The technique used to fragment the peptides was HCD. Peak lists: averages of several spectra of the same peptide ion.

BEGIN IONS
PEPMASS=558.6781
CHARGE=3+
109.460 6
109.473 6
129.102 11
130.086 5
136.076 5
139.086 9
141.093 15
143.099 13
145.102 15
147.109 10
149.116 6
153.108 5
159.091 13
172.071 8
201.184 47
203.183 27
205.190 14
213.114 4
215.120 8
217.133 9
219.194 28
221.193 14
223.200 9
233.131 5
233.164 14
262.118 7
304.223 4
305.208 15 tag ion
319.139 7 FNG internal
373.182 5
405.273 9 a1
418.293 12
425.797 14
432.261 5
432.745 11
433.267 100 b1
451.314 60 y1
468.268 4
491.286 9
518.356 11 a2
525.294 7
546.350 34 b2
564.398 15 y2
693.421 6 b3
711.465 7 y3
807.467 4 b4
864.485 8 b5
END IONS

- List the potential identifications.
  [+304.2054]-QIFNGVFLK[+304.2054] [high, 99%]

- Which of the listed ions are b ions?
  b1, b2, b3, b4 and b5.

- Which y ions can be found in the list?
  y1, y2 and y3.

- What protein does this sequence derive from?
  Large ribosomal subunit protein uL30y (RPL7B, P60040), residues 110 to 118; the same sequence is also encoded elsewhere (other genes: 2).